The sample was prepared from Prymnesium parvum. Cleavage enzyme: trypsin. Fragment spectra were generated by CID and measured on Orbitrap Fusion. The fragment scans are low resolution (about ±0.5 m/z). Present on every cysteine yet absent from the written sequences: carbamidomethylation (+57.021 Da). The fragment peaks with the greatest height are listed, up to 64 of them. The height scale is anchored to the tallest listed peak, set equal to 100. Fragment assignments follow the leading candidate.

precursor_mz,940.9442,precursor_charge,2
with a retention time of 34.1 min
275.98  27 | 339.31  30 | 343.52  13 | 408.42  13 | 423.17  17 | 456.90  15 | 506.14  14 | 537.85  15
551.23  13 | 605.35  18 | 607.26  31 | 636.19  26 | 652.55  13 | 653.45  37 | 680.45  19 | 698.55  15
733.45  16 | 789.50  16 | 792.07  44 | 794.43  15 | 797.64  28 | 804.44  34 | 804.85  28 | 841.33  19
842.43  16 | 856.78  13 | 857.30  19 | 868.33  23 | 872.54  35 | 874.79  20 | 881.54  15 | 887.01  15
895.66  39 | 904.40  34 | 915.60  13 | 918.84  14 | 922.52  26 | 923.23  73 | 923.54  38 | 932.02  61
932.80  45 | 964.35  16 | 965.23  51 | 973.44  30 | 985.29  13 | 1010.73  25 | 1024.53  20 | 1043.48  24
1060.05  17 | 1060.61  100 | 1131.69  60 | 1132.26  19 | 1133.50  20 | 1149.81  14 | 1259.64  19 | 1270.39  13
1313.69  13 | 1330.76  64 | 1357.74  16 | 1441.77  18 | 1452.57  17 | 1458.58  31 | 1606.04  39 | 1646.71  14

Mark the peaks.
872.54 -> y(8); 973.44 -> y(9) +T; 1060.61 -> y(10) +S; 1131.69 -> y(11) +A; 1259.64 -> y(12) +Q; 1330.76 -> y(13) +A; 1458.58 -> y(14) +Q; 1606.04 -> y(15) +F; 275.98 -> b(2) +QM(ox); 423.17 -> b(3) +F; 551.23 -> b(4) +Q; 797.64 -> y(7)-H2O; 1313.69 -> y(13)-NH3; 1441.77 -> y(14)-NH3; 605.35 -> b(5)-NH3; 733.45 -> b(6)-NH3; 804.44 -> b(7)-NH3; 1646.71 -> b(15)-NH3; 932.02 -> prec-H2O++

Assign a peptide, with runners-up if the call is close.
QM(ox)FQAQASTGQNQQVAK
ID confidence: confident